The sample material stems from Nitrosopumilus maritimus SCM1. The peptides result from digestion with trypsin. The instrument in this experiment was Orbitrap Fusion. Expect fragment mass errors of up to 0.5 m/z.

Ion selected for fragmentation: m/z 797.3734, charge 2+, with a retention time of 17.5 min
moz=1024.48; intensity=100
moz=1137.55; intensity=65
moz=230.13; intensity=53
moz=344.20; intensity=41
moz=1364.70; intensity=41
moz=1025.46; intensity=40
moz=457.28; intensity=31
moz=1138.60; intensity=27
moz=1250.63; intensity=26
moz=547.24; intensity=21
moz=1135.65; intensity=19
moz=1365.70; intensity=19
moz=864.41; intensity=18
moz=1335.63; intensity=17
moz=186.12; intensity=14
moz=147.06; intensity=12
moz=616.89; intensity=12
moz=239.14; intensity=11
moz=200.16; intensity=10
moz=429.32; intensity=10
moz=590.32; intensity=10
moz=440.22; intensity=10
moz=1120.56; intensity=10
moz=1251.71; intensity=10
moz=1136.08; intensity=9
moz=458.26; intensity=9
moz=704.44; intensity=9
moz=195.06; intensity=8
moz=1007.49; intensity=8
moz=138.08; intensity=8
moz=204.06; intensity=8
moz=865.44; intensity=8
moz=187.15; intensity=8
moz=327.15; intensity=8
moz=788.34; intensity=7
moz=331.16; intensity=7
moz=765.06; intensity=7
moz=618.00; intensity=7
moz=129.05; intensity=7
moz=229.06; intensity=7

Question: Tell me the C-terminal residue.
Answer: Lysine, symbol K.

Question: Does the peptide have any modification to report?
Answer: Yes, the following: carbamidomethylation on C6 and carbamidomethylation on C7.

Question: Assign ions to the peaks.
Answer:
147.06 → y1
331.16 → y3
590.32 → y6
704.44 → y7
864.41 → y8
1024.48 → y9
1137.55 → y10
1250.63 → y11
1364.70 → y12
230.13 → b2
344.20 → b3
457.28 → b4
129.05 → y1-H2O
1007.49 → y9-NH3
616.89 → y11-H2O^2
327.15 → b3-NH3
440.22 → b4-NH3
429.32 → a4 or y4-NH3
1120.56 → y10-NH3 or a10
788.34 → precursor-H2O^2
458.26 → b4 13C
865.44 → y8 13C
1025.46 → y9 13C
1138.60 → y10 13C
1251.71 → y11 13C
1365.70 → y12 13C

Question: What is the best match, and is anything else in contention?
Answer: TQNLIC[Carbamidomethyl]C[Carbamidomethyl]NGSDALK [high, 99%]

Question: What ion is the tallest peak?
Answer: m/z: 1024.48 | Ion: y9 | Description: the last 9 residues (CCNGSDALK), charge 1+